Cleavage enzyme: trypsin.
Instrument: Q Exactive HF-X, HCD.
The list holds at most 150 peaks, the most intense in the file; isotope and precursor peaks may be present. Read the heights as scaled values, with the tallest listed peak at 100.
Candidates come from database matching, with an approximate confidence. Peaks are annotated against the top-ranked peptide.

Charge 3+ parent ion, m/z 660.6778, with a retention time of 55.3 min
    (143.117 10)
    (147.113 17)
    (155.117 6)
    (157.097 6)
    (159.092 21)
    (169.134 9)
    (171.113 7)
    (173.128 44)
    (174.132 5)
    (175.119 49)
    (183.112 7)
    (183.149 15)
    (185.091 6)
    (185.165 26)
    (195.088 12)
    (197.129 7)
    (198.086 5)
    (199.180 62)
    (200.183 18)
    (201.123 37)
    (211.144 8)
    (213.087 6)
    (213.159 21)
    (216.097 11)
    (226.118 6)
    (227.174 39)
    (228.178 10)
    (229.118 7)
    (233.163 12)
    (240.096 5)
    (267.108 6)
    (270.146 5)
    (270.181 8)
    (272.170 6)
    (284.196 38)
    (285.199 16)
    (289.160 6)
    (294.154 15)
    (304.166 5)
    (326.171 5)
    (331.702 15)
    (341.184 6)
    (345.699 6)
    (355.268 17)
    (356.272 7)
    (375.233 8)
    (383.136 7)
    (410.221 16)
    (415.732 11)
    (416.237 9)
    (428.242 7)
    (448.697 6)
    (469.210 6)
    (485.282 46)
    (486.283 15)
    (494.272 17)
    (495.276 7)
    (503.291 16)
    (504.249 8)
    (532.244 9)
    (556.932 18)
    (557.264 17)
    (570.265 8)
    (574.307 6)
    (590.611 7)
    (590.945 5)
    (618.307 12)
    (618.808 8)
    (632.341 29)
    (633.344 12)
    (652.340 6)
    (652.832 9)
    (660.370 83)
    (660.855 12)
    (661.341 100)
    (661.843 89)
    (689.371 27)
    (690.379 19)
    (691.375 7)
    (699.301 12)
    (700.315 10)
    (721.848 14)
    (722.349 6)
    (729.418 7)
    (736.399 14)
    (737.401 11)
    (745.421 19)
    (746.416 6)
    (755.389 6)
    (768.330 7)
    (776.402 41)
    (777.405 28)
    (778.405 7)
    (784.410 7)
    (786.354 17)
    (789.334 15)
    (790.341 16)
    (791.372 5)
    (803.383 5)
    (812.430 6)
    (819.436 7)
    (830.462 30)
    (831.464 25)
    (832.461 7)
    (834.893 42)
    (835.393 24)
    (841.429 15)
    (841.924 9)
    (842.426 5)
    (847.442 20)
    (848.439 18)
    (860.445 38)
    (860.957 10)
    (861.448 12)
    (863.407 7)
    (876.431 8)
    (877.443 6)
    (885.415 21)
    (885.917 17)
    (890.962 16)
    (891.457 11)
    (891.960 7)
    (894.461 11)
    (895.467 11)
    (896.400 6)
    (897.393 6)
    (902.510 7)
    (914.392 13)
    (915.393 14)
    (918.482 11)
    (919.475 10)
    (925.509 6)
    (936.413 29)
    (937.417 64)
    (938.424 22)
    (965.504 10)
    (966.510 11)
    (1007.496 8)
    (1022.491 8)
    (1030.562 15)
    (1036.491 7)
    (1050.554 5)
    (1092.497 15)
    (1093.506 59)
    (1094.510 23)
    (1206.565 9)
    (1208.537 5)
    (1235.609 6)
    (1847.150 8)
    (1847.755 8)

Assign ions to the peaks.
175.119 y1 +R | 375.233 y3 +SL | 503.291 y4 +Q | 632.341 y5 +E | 745.421 y6 +L | 860.445 y7 +D | 1030.562 y9 +GL | 494.272 b4 | 345.699 b6 2+ +PV | 819.436 b7 +E | 410.221 b7 2+ | 1007.496 b9 +MG | 504.249 b9 2+ | 1235.609 b11 +LD | 618.307 b11 2+ | 485.282 y4-H2O | 211.144 b2-NH3 | 894.461 b16-H2O 2+ | 326.171 int PVE | 486.283 y4-H2O 13C | 495.276 b4 13C | 618.808 b11 2+ 13C | 633.344 y5 13C | 861.448 y7 13C

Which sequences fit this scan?
KVEHPVEMGLDLEQSLR
Estimated confidence: 99%
Other candidates: none found

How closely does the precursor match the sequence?
Theory gives m/z 660.6788; the error is then -1.5 ppm.